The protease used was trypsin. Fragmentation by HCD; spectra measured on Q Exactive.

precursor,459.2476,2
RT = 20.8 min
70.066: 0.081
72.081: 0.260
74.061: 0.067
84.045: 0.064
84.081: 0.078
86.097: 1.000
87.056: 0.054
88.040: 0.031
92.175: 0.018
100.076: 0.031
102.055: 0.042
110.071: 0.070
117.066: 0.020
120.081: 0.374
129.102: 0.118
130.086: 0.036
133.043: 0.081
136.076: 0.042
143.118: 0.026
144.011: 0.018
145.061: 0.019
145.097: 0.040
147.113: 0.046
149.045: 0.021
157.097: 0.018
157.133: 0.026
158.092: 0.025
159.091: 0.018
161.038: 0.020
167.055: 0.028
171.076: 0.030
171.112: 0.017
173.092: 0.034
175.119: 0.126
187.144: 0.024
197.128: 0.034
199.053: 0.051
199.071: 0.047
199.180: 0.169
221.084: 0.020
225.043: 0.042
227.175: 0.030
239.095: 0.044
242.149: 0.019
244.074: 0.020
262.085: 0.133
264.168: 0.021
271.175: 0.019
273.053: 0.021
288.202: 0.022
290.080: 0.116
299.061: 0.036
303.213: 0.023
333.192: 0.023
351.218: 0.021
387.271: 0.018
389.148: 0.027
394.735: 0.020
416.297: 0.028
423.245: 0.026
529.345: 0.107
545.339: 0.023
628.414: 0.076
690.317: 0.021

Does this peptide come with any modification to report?
Modified: yes (carbamidomethylation on C1).

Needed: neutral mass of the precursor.
Evaluating 2 × (m/z − 1.00728) gives 916.481 Da.

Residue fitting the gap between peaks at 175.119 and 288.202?
gap=113.083; residue=leucine or isoleucine (L/I); residue mass=113.084

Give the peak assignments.
* 175.119 = y1 +R
* 288.202 = y2 +L
* 387.271 = y3 +V
* 529.345 = y5 +AA
* 628.414 = y6 +V
* 290.080 = b2 +C[Carbamidomethyl]E
* 389.148 = b3 +V
* 158.092 = y1-NH3
* 271.175 = y2-NH3
* 133.043 = a1
* 262.085 = a2
* 143.118 = int. VA-CO
* 171.112 = int. VA
* 242.149 = int. VAA
* 72.081 = imm V
* 84.045 = imm E-H2O
* 86.097 = imm L/I
* 102.055 = imm E

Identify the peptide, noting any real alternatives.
{"C[Carbamidomethyl]EVAAVLR": "99%"}

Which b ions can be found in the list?
b2 and b3.

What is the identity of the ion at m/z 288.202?
For m/z 288.202, the assignment is y2: the last 2 residues (LR), charge 1+.

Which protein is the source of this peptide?
Large ribosomal subunit protein bL35 (rpmI, B6EN32), residues 52 to 59.